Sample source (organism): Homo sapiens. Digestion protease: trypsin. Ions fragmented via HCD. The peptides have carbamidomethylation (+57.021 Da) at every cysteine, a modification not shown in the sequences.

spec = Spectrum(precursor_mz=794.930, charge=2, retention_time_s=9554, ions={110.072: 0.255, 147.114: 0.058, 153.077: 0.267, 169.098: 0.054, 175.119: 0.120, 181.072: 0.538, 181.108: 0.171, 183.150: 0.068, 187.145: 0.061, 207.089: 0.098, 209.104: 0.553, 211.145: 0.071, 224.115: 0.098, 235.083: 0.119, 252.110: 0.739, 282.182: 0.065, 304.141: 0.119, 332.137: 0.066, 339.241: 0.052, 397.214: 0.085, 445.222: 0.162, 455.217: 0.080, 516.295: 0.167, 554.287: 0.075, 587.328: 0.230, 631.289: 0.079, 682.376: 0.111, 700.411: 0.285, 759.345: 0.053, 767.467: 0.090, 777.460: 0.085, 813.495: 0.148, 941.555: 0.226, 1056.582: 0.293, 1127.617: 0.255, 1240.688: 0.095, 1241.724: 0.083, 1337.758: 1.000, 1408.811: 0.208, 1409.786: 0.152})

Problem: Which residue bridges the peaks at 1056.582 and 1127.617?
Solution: The spacing of 71.035 matches alanine (A), whose residue mass is 71.037.

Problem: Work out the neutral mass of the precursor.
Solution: 1587.845 Da, calculated as (m/z − 1.00728) × 2.

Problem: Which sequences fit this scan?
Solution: (carb)-HAPLADQILAGNAVR
Assignment confidence: very strong

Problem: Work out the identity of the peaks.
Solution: 175.119 is y1, 516.295 is y5, 587.328 is y6, 700.411 is y7, 813.495 is y8, 941.555 is y9, 1056.582 is y10, 1127.617 is y11, 1337.758 is y13, 181.072 is b1, 252.110 is b2, 759.345 is b7-NH3, 153.077 is a1, 224.115 is a2, 169.098 is internal AP, 183.150 is internal PL-CO, 211.145 is internal PL, 282.182 is internal APL, 110.072 is imm. H

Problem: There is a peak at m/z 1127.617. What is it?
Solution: The annotation at m/z 1127.617 is y11, which stands for the last 11 residues (ADQILAGNAVR), charge 1+.

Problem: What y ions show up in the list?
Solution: y1, y5, y6, y7, y8, y9, y10, y11 and y13.